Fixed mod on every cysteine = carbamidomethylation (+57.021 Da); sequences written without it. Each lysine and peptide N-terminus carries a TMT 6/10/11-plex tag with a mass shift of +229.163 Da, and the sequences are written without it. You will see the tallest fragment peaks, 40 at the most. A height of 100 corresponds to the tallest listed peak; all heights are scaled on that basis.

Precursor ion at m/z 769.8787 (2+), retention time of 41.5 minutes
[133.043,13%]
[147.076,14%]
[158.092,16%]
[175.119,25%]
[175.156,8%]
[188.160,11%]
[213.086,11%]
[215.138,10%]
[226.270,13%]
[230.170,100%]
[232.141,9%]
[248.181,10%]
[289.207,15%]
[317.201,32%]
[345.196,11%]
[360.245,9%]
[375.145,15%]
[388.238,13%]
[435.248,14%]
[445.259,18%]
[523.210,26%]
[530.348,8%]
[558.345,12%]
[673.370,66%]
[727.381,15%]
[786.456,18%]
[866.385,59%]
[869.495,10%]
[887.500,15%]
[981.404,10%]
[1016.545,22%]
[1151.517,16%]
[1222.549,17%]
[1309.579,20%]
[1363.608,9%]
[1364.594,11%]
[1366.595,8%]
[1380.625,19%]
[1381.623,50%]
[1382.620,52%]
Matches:
* SAGLDLTEMCGR [0.99]
Modifications: only the fixed ones
Molecular formula: C59[13C]4H108N17[15N]O22S2
Theoretical neutral mass: 1537.7432 Da
Matched intensity: 67%
From protein: Enoyl-CoA delta isomerase 1, mitochondrial (ECI1, P42126)
Protein's organism: Homo sapiens
Measured neutral mass: 1537.743 Da
Specificity: one end was not made by the enzyme
Order not shown by the fragments: M9-C10
Peak annotations: {"C(cam) immonium": 133.043, "y1-NH3": 158.092, "y1": 175.119, "LT internal": 215.138, "intact tag": 230.170, "y2": 232.141, "a1": 289.207, "b1": 317.201, "a2": 360.245, "y3-NH3": 375.145, "b2": 388.238, "b3": 445.259, "y4": 523.210, "a4": 530.348, "b4": 558.345, "b5": 673.370, "b6": 786.456, "y7": 866.385, "b7-H2O": 869.495, "b7": 887.500, "y8": 981.404, "b8": 1016.545, "y10": 1151.517, "y11": 1222.549}

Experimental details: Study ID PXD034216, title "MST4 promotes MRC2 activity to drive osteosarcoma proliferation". Derived from Homo sapiens. Experimental condition: strain: SaOS-2; material: osteosarcoma cells; tmt mix: MST4 overexpression and empty vector control, three replicates each. Proteins were cut into peptides with trypsin. Note that the data were acquired on Orbitrap Fusion with HCD fragmentation.